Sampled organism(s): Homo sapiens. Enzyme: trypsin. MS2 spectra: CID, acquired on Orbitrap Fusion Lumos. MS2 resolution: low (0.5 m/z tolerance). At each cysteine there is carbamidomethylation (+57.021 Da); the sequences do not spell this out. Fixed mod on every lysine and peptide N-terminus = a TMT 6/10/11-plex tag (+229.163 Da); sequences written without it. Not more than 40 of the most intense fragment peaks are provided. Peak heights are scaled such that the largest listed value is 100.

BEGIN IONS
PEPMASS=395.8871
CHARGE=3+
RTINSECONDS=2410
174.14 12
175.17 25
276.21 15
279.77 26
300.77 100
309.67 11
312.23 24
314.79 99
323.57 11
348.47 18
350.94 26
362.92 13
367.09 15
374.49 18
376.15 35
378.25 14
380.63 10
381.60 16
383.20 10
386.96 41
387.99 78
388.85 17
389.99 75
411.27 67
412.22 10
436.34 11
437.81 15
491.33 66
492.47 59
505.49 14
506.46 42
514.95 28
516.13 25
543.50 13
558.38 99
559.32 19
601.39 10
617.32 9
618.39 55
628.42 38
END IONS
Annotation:
  558.38 y4
  314.79 b3^2
  389.99 prec-H2O^3
  411.27 y3
  491.33 b2
  506.46 b6^2
  628.42 b3
  279.77 y4^2
  175.17 y1
  312.23 y2
  559.32 y4 M+1
  348.47 y5^2
  437.81 b5^2
  412.22 y3 M+1
Proposed peptide: NFHFVHR
Certainty: firm, 99%
Alternatives: n/a
Mods: only the fixed ones
Elemental formula: C53[13C]4H81N16[15N]O11
Theoretical neutral mass: 1184.6406 Da
Precursor mass error: -1.0 ppm
Bonds covered: 5 of 6
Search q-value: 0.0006
Protein match: Delta-1-pyrroline-5-carboxylate dehydrogenase, mitochondrial (ALDH4A1, P30038)
Residues the ladder does not order: N1-F2